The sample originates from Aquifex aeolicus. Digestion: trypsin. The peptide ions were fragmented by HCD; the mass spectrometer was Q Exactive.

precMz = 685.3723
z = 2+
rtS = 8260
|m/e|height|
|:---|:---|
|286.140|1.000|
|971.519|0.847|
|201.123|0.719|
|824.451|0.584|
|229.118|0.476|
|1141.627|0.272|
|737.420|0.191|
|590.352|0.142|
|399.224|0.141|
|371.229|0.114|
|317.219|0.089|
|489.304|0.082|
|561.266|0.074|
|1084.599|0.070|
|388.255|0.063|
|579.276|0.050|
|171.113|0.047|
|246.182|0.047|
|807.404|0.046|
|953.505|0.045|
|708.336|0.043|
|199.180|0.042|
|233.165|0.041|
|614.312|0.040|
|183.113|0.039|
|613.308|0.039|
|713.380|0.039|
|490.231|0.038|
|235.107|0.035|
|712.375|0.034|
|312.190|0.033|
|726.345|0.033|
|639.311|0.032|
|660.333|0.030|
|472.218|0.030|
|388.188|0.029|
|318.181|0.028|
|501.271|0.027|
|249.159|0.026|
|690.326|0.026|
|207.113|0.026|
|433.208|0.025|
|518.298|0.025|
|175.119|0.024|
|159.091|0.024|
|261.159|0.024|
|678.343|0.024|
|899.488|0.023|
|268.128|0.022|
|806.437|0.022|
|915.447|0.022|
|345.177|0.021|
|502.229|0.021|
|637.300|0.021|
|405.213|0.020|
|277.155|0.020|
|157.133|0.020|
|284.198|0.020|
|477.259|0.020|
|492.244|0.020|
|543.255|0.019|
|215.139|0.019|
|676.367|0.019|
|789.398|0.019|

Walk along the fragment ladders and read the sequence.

The 2+ precursor ion, m/z 685.3723, has neutral mass 1368.730 Da.

In the y series, reading runs from the C-terminus and begins at water plus a proton (19.018):
y2 246.182: +227.164 = a mass that would fit K + V
y3 317.219: +71.037 = A
y4 388.255: +71.036 = A
y5 489.304: +101.049 = T
y6 590.352: +101.048 = T
y7 737.420: +147.068 = F
y8 824.451: +87.031 = S
y9 971.519: +147.068 = F
y10 1084.599: +113.080 = L/I
y11 1141.627: +57.028 = G
Beyond the last y ion, up to the whole peptide (MH+): 228.11 = a mass that would fit D + L/I, or E + V, or M + P

b-ion series, N-terminus onward, starting at 1.007 (a proton):
b2 229.118: +228.111 = a mass that would fit D + L/I, or E + V, or M + P
b3 286.140: +57.022 = G
b4 399.224: +113.084 = L/I

Sequence with mass gaps: [228.111]GLFSFTTAA[227.164]. Read L as L or I.

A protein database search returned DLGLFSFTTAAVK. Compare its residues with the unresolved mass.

DL weighs 228.111, for the gap of 228.111.
VK weighs 227.163, for the gap of 227.164.
Total: 1368.729 Da calculated, 1368.730 Da from the precursor.

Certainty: near certain, 99%
Identified fragments: internal-LG = 171.113 | a2 = 201.123 | internal-FS-28 = 207.113 | b2 = 229.118 | internal-LF-28 = 233.165 | internal-FS = 235.107 | y2 = 246.182 | internal-LF = 261.159 | b3-18 = 268.128 | internal-LGL = 284.198 | b3 = 286.140 | y3 = 317.219 | internal-GLF = 318.181 | internal-TTAA = 345.177 | y4-17 = 371.229 | y4 = 388.255 | b4 = 399.224 | internal-GLFS = 405.213 | y9-18(2+) = 477.259 | y5 = 489.304 | y6 = 590.352 | precursor-18(2+) = 676.367 | y7 = 737.420 | y8-18 = 806.437 | y8 = 824.451 | y9-18 = 953.505 | y9 = 971.519 | y10 = 1084.599 | y11 = 1141.627